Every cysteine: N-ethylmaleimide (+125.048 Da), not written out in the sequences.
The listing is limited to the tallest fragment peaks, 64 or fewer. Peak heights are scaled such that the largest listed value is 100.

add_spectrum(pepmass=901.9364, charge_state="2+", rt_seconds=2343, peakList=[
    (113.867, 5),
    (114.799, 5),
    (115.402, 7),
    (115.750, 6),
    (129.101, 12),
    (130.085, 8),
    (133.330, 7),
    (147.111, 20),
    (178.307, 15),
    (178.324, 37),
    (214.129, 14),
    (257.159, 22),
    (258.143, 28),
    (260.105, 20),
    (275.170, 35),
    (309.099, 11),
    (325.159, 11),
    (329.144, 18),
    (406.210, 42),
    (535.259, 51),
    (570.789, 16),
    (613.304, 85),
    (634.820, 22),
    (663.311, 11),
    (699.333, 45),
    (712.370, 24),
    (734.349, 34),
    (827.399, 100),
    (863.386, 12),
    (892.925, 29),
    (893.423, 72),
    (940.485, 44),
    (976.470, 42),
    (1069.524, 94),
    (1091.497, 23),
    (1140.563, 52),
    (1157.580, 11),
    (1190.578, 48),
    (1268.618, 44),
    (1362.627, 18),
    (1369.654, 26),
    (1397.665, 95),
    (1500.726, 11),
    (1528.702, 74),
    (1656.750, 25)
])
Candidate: GRQVGDVDLEAQEMQK
Chance of being right: 0.99
Close rivals: none close
Chemical formula: C73H123N23O28S; Share of listed intensity explained: 90%; Bonds covered: 12 of 15; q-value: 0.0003; Precursor neutral mass: 1801.858 Da
Peak annotations:
147.111	y(1)
275.170	y(2)
406.210	y(3)
535.259	y(4)
663.311	y(5)
734.349	y(6)
863.386	y(7)
976.470	y(8)
1091.497	y(9)
1190.578	y(10)
1362.627	y(12)
214.129	b(2)
613.304	b(6)
712.370	b(7)
827.399	b(8)
940.485	b(9)
1069.524	b(10)
1140.563	b(11)
570.789	b(11) 2+
1268.618	b(12)
634.820	b(12) 2+
1397.665	b(13)
699.333	b(13) 2+
1528.702	b(14)
1656.750	b(15)
129.101	y(1)-H2O
130.085	y(1)-NH3
257.159	y(2)-H2O
258.143	y(2)-NH3
325.159	b(3)-NH3
892.925	parent-H2O 2+
893.423	parent-NH3 2+
260.105	internal-MQ
329.144	internal-EAQ

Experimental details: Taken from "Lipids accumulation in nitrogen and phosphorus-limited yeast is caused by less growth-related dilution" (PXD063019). Organisms in this study: Yarrowia lipolytica and Rhodotorula toruloides. Enzyme used for proteolysis: trypsin. Which fragmentation method? HCD.